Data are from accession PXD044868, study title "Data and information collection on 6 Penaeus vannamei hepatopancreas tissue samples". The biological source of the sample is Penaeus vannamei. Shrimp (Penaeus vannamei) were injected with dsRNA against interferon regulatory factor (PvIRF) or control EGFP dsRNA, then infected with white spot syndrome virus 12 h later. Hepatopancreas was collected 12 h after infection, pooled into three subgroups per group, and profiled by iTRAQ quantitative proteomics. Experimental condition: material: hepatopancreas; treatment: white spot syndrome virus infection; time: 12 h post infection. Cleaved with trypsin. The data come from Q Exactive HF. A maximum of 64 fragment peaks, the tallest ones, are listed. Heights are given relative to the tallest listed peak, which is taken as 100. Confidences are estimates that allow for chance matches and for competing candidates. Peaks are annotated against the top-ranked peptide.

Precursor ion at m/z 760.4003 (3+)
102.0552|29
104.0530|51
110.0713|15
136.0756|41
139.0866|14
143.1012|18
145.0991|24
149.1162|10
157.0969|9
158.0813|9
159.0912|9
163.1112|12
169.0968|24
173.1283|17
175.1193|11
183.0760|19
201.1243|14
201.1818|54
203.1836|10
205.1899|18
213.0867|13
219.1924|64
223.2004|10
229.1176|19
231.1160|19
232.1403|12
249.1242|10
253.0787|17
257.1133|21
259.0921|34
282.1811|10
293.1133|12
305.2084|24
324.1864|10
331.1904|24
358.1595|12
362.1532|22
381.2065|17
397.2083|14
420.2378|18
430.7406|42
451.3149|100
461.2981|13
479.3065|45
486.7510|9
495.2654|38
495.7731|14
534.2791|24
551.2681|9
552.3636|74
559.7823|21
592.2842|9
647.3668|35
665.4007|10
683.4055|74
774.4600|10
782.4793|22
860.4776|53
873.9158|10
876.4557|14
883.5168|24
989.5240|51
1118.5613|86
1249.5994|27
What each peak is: 102.0552 -> E immonium; 104.0530 -> M immonium; 173.1283 -> internal-TV-CO; 201.1243 -> internal-TV; 229.1176 -> internal-VE; 231.1160 -> internal-VM; 249.1242 -> internal-FT; 259.0921 -> internal-EE; 358.1595 -> internal-VEE; 420.2378 -> b1+; 451.3149 -> y1+; 534.2791 -> b2+; 552.3636 -> y2+; 647.3668 -> b3+; 665.4007 -> y3-H2O+; 683.4055 -> y3+; 782.4793 -> y4+; 860.4776 -> b5+; 883.5168 -> y5+; 989.5240 -> b6+; 1118.5613 -> b7+; 1249.5994 -> b8+
Leading candidate: [iTRAQ8plex]-DNINVEEMFTVMTK[iTRAQ8plex]
Conf.: 99%
Elemental formula: C85[13C]14H163N23[15N]2O31S2
Calculated mass: 2278.1799 Da
Intensity explained: 50%
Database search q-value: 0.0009
Protein's organism: Penaeus vannamei